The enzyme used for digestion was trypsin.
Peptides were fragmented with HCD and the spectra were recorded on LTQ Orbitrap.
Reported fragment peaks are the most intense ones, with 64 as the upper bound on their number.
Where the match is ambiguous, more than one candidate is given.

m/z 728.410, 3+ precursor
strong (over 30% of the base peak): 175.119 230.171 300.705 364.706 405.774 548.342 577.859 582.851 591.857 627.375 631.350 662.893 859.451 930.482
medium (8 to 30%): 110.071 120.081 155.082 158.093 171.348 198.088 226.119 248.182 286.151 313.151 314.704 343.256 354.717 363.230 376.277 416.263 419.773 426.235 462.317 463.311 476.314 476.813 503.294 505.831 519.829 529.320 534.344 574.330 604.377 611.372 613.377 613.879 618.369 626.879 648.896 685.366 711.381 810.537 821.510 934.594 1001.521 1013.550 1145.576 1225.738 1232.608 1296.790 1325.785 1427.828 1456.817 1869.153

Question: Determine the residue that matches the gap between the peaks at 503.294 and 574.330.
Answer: Difference 71.036, in line with alanine (A) (residue mass 71.037).

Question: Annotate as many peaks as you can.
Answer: 175.119 is y_1, 416.263 is y_3, 503.294 is y_4, 574.330 is y_5, 631.350 is y_6, 364.706 is y_7++, 859.451 is y_8, 930.482 is y_9, 1001.521 is y_10, 1145.576 is y_12, 1232.608 is y_13, 343.256 is b_1, 314.704 is b_3++, 363.230 is b_4++, 419.773 is b_5++, 476.314 is b_6++, 519.829 is b_7++, 548.342 is b_8++, 591.857 is b_9++, 627.375 is b_10++, 662.893 is b_11++, 158.093 is y_1-NH3, 286.151 is y_2-NH3, 711.381 is y_7-NH3, 611.372 is b_3-NH3, 354.717 is b_4-NH3++, 821.510 is b_5-NH3, 934.594 is b_6-NH3, 582.851 is b_9-H2O++, 618.369 is b_10-H2O++, 155.082 is internal PG, 226.119 is internal PGA, 313.151 is internal PGAS, 426.235 is internal PGASL, 230.171 is intact tag

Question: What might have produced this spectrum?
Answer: [TMT6plex]-LREPLLSGSAAMPGASLQR 99%